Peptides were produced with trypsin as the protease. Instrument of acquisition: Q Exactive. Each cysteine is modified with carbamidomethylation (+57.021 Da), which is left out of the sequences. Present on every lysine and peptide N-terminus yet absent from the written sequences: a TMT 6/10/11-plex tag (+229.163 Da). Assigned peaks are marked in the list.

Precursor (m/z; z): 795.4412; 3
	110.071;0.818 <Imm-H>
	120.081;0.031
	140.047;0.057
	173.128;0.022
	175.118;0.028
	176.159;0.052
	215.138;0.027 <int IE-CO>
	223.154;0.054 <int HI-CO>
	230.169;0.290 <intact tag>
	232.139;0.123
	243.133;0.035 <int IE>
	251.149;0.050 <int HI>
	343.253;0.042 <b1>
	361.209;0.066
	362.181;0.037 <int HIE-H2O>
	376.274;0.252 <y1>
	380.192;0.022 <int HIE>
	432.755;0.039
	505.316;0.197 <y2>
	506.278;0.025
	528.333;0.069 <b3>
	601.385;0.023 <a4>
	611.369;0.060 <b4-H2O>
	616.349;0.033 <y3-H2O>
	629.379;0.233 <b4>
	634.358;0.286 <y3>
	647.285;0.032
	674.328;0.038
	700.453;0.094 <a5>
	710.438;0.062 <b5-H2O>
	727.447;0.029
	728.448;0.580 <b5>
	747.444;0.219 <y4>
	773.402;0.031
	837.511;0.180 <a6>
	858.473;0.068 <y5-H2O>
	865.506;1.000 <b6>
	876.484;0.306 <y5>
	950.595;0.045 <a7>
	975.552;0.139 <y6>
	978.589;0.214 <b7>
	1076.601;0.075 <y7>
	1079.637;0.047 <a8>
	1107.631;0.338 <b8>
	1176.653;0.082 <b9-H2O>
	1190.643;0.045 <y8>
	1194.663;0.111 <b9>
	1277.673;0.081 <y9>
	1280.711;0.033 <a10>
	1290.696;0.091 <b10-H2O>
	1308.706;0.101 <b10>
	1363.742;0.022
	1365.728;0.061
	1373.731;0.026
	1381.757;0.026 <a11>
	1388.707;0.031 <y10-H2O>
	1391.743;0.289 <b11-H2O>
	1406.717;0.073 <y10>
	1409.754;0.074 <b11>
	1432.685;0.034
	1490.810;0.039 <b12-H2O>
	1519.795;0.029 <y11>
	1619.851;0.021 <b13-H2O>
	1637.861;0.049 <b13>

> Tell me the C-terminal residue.
K (lysine).

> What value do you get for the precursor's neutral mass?
2383.302 Da, i.e. (m/z − 1.00728) × 3.

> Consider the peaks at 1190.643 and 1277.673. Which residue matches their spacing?
Difference 87.030, in line with serine (S) (residue mass 87.032).

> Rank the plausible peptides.
IGQTVHIESNTVEIEEK, 99%

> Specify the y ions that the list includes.
y1, y2, y3, y4, y5, y6, y7, y8, y9, y10 and y11.